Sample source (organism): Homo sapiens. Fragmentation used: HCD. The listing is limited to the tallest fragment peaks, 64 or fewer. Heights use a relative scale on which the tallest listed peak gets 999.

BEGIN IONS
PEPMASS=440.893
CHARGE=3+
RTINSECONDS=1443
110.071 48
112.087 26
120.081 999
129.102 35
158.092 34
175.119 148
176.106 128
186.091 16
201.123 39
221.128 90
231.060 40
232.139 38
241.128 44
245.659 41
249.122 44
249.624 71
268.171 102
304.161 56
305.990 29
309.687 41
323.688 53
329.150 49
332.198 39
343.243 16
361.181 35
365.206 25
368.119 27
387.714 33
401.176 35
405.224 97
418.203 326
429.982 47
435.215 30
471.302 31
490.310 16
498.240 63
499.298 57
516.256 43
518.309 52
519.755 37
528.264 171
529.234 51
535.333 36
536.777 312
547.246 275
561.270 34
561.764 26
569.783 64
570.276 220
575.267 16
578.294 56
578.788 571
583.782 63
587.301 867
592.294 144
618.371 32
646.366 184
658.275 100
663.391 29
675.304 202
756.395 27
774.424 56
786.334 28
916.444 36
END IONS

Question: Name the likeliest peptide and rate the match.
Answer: FTRLQQENER (prob. 0.99)

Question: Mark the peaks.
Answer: 112.087 is immonium R-NH3, 120.081 is immonium F, 158.092 is y1-NH3, 175.119 is y1, 221.128 is a2, 249.122 is b2, 304.161 is y2, 323.688 is b5++, 329.150 is y5-H2O++, 387.714 is b6++, 401.176 is y3-NH3, 405.224 is b3, 418.203 is y3, 435.215 is precursor-NH3+++, 490.310 is a4, 499.298 is internal TRLQ, 518.309 is b4, 528.264 is y8-NH3++, 529.234 is y4-H2O, 536.777 is y8++, 547.246 is y4, 578.294 is y9-H2O++, 578.788 is y9-NH3++, 587.301 is y9++, 618.371 is a5, 646.366 is b5, 658.275 is y5-NH3, 675.304 is y5, 774.424 is b6, 786.334 is y6-NH3, 916.444 is y7

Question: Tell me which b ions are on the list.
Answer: b2, b3, b4, b5 and b6.